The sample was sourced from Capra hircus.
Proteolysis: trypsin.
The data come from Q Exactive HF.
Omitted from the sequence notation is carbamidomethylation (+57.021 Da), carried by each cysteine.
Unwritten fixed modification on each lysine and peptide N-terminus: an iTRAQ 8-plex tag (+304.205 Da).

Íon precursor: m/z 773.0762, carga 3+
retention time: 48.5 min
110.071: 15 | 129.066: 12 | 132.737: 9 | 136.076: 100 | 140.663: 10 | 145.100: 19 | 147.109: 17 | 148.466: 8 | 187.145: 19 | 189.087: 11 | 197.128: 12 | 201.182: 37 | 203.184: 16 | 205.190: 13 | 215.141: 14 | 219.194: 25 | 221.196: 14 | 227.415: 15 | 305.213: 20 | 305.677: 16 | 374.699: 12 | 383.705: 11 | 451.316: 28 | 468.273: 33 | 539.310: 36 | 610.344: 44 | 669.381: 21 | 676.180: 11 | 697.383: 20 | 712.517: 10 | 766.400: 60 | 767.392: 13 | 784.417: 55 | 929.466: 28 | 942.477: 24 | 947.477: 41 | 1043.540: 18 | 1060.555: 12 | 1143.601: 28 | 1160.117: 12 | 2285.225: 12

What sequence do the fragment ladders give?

Precursor: m/z 773.0762; charge: 3+; neutral mass: 2316.207 Da.

y series, C-terminal end first, starting from the mass of water plus a proton (19.018):
y1 451.316: +432.298 = K(+304.21)
y? 669.381: +218.065 = a gap that could be A + M(+15.99), or M + S
y? 942.477: +273.096 = a gap that could be C(+57.02) + L/I, or S + W
y? 1043.540: +101.063 = T
Last y ion to whole peptide (MH+): 1273.67 = a stretch that the mass alone does not identify

The b series goes from the N-terminus, and its starting value is a proton (1.007):
b1 468.273: +467.266 = Y with the terminal +304.21
b2 539.310: +71.037 = A
b3 610.344: +71.034 = A
b4 697.383: +87.039 = S
b5 784.417: +87.034 = S
b6 947.477: +163.060 = Y
b7 1060.555: +113.078 = L/I

Given the precursor mass, the b ion at 1060.555 and the y ion at 1043.540 break bonds that are 214.13 apart: a gap that could be L/I + T

Together the steps give YAASSYL<gap 214.13>T<gap 273.096><gap 218.065>K, with each open stretch written as its mass. Each L may be isoleucine.

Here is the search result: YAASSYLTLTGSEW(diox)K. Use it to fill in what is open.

214.13 = TL (calculated 214.132)
273.096 = GSE (calculated 273.096)
218.065 = W(diox) (calculated 218.069)
Total: 2316.210 Da calculated, 2316.207 Da from the precursor.

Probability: 90%
Ion assignments: y1 at 451.316, y2 at 669.381, y5 at 942.477, y6 at 1043.540, b1 at 468.273, b2 at 539.310, b3 at 610.344, b4 at 697.383, b5 at 784.417, b6 at 947.477, b7 at 1060.555, b5-H2O at 766.400, b6-H2O at 929.466, b8-H2O at 1143.601, precursor-NH3(3+) at 767.392, imm. Y at 136.076, whole tag at 305.213